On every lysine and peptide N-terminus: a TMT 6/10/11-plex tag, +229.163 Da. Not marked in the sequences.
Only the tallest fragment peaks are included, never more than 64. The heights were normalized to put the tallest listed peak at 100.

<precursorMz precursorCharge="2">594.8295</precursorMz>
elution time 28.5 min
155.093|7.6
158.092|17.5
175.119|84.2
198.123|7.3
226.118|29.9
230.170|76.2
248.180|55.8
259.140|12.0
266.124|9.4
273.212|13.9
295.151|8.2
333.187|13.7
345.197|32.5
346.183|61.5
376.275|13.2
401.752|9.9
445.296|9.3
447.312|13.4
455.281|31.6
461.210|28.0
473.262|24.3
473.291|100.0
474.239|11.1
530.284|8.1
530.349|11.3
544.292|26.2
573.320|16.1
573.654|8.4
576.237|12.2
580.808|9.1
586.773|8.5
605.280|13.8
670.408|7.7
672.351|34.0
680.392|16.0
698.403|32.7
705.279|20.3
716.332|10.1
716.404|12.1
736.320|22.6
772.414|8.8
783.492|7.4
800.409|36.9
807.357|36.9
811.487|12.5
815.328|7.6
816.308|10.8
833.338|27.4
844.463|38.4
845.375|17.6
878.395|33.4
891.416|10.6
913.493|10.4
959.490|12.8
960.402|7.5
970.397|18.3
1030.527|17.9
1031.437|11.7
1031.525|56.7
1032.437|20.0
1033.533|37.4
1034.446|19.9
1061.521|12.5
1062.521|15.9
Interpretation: DQAQQLTR
Confidence: secure, 99%
Formula: C46[13C]4H86N15[15N]O17 | Theoretical neutral mass: 1187.6461 Da | Bond coverage: 7 of 7 | Measured neutral mass: 1187.644 Da | Order not shown by the fragments: none
Explained peaks:
155.093|7.6 = unassigned
158.092|17.5 = y1-NH3
175.119|84.2 = y1
198.123|7.3 = unassigned
226.118|29.9 = unassigned
230.170|76.2 = whole tag
248.180|55.8 = unassigned
259.140|12.0 = y2-NH3
266.124|9.4 = unassigned
273.212|13.9 = unassigned
295.151|8.2 = unassigned
333.187|13.7 = unassigned
345.197|32.5 = b1
346.183|61.5 = unassigned
376.275|13.2 = unassigned
401.752|9.9 = unassigned
445.296|9.3 = unassigned
447.312|13.4 = unassigned
455.281|31.6 = unassigned
461.210|28.0 = unassigned
473.262|24.3 = unassigned
473.291|100.0 = unassigned
474.239|11.1 = unassigned
530.284|8.1 = unassigned
530.349|11.3 = unassigned
544.292|26.2 = b3
573.320|16.1 = unassigned
573.654|8.4 = unassigned
576.237|12.2 = unassigned
580.808|9.1 = unassigned
586.773|8.5 = unassigned
605.280|13.8 = unassigned
670.408|7.7 = unassigned
672.351|34.0 = b4
680.392|16.0 = unassigned
698.403|32.7 = unassigned
705.279|20.3 = unassigned
716.332|10.1 = unassigned
716.404|12.1 = y6
736.320|22.6 = unassigned
772.414|8.8 = a5
783.492|7.4 = unassigned
800.409|36.9 = b5
807.357|36.9 = unassigned
811.487|12.5 = unassigned
815.328|7.6 = unassigned
816.308|10.8 = unassigned
833.338|27.4 = unassigned
844.463|38.4 = y7
845.375|17.6 = unassigned
878.395|33.4 = unassigned
891.416|10.6 = unassigned
913.493|10.4 = b6
959.490|12.8 = unassigned
960.402|7.5 = unassigned
970.397|18.3 = unassigned
1030.527|17.9 = unassigned
1031.437|11.7 = unassigned
1031.525|56.7 = unassigned
1032.437|20.0 = unassigned
1033.533|37.4 = unassigned
1034.446|19.9 = unassigned
1061.521|12.5 = unassigned
1062.521|15.9 = unassigned

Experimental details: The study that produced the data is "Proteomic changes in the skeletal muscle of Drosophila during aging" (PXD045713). In terms of species, the sample is from Drosophila melanogaster. Conditions of this sample: run type: fraction series; strain: w1118; material: thorax (skeletal muscle), male; mixed conditions: age 1 week and 8 weeks; fraction: 1. Digestion enzyme: trypsin. The spectra come from Orbitrap Fusion, and fragmentation was by HCD.